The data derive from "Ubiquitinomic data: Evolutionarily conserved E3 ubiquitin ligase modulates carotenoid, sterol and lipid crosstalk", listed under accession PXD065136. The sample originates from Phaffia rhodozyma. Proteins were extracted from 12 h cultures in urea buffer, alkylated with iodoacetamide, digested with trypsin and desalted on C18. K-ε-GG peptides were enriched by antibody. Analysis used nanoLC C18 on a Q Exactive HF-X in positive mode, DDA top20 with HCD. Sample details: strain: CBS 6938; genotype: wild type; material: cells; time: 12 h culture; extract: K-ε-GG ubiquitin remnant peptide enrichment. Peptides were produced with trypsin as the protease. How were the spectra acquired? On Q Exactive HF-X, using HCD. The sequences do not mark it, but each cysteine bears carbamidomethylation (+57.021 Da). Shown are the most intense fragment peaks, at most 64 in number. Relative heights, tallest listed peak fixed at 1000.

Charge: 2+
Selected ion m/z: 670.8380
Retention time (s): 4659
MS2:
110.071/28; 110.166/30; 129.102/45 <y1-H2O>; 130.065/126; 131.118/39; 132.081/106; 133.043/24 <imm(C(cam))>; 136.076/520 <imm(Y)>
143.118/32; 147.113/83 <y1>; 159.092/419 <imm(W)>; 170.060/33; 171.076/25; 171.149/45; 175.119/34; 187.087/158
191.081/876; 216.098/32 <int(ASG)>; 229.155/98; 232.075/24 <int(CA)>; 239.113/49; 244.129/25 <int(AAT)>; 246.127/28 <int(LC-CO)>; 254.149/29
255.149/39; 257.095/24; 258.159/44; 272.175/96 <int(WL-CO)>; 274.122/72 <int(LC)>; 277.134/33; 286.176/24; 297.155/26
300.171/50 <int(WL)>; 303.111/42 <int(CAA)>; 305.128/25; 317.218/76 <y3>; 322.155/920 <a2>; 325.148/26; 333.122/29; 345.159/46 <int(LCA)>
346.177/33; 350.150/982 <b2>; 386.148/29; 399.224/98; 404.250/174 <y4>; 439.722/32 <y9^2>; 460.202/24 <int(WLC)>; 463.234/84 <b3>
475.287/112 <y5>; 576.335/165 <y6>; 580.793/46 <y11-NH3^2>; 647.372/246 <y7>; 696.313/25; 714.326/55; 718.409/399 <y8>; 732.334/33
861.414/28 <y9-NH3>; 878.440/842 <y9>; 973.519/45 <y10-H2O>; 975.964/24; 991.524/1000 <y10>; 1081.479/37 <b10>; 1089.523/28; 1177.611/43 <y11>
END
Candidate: YWLCAATASGIK 0.99
Share of listed intensity explained: 75%; Protein: G protein beta subunit-like protein (A0A0F7SLI5); Neutral mass: 1339.661 Da; Residues whose order the peaks leave open: none